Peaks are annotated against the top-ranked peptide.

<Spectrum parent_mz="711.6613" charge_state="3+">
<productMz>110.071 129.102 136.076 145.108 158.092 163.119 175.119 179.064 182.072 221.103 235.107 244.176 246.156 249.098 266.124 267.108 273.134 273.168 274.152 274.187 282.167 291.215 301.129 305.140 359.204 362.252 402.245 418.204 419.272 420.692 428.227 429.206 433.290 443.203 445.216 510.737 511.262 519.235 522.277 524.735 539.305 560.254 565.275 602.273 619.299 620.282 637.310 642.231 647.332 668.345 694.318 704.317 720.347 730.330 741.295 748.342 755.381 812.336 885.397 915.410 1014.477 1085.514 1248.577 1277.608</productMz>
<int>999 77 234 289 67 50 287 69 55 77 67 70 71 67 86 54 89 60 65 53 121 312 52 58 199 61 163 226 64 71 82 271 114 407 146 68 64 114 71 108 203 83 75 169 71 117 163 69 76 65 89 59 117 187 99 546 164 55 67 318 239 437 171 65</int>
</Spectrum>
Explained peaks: 110.07 is immonium H, 748.34 is b5, 1085.51 is y9, 443.20 is b6²⁺, 915.41 is y7, 145.11 is cleaved tag, 175.12 is y1, 1014.48 is y8, 136.08 is immonium Y, 539.31 is y4, 359.20 is b2, 730.33 is b5-H2O, 1248.58 is y10, 602.27 is b4-H2O, 755.38 is y6, 402.25 is y3, 620.28 is b4, 720.35 is a5, 519.24 is b3, 524.74 is b7²⁺, 273.13 is HY-CO internal, 266.12 is QH internal, 560.25 is b8²⁺, 522.28 is y4-NH3, 244.18 is b1, 158.09 is y1-NH3, 235.11 is YA internal, 885.40 is b6, 249.10 is EH-H2O internal, 668.35 is y5, 267.11 is EH internal, 274.19 is y2, 301.13 is HY internal
First choice: (itraq4)-VDC(cam)TQHYAVC(cam)SEHQVR - 99%
Mods: an iTRAQ 4-plex tag on the N-terminus, carbamidomethylation on C3 and carbamidomethylation on C10 | Calculated monoisotopic mass: 2131.9649 Da | Precursor mass error: -1.3 ppm | Intensity explained: 68% | Cleavages seen: 15 of 15 | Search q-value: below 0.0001 | Neutral mass: 2131.962 Da | Residues the ladder does not order: none

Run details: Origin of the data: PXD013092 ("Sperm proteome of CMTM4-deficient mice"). The sample was taken from Mus musculus. Sample conditions: material: sperm; itraq mix: Cmtm4 knockout and wild type. For digestion, trypsin was used. Run on Q Exactive.